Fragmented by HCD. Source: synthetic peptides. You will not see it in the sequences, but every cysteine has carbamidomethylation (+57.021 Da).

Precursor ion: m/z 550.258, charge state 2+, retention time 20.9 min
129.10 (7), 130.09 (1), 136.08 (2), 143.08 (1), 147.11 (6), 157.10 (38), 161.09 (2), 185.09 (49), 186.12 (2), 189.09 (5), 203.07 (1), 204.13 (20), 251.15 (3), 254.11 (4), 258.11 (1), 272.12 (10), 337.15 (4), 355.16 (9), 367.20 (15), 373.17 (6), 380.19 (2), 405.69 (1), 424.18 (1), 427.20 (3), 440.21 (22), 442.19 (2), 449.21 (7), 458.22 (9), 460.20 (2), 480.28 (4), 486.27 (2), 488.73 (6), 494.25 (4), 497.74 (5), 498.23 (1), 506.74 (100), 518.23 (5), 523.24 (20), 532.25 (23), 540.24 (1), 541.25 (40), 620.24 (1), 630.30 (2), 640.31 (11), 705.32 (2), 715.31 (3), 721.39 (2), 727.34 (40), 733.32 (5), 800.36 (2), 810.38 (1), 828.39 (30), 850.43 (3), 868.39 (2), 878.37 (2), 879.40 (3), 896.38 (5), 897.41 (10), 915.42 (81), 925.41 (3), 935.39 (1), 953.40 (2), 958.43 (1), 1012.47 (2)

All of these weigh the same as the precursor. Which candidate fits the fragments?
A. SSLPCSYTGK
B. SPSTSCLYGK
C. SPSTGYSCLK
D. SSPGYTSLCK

It's B: SPSTSCLYGK.

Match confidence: 99%
Explained peaks:
147.11 → y1 +K
204.13 → y2 +G
367.20 → y3 +Y
480.28 → y4 +L
640.31 → y5 +C
727.34 → y6 +S
828.39 → y7 +T
915.42 → y8 +S
458.22 → y8^2
1012.47 → y9 +P
506.74 → y9^2
185.09 → b2 +SP
272.12 → b3 +S
373.17 → b4 +T
460.20 → b5 +S
620.24 → b6 +C
733.32 → b7 +L
896.38 → b8 +Y
953.40 → b9 +G
129.10 → y1-H2O
130.09 → y1-NH3
186.12 → y2-H2O
810.38 → y7-H2O
405.69 → y7-H2O^2
897.41 → y8-H2O
449.21 → y8-H2O^2
497.74 → y9-H2O^2
498.23 → y9-NH3^2
254.11 → b3-H2O
355.16 → b4-H2O
442.19 → b5-H2O
715.31 → b7-H2O
878.37 → b8-H2O
935.39 → b9-H2O
157.10 → a2
705.32 → a7
868.39 → a8
925.41 → a9
541.25 → precursor-H2O^2
161.09 → int(ST-CO)
189.09 → int(ST)
136.08 → imm. Y